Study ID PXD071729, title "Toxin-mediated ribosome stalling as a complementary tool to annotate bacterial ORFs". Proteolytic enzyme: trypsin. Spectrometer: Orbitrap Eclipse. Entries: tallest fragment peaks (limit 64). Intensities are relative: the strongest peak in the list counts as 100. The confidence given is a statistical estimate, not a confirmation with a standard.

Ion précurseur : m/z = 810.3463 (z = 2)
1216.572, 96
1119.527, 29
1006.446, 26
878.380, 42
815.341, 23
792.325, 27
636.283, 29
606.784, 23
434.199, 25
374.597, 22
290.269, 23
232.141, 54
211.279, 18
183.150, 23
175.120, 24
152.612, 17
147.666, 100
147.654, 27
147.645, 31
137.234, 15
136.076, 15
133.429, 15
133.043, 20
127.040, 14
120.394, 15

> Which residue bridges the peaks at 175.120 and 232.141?
The residue mass of glycine (G) is 57.021, which matches the gap of 57.021.

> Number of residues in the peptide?
Length: 15 residues.

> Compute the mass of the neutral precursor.
It comes to 1618.678 Da, via (m/z − 1.00728) × 2.

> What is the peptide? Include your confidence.
GGEC(cam)PLQNQAMSN(deam)GR
Probability: 0.99

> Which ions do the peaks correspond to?
175.120 = y1; 232.141 = y2; 434.199 = y4; 636.283 = y6; 878.380 = y8; 1006.446 = y9; 1119.527 = y10; 1216.572 = y11; 133.043 = immonium C(cam)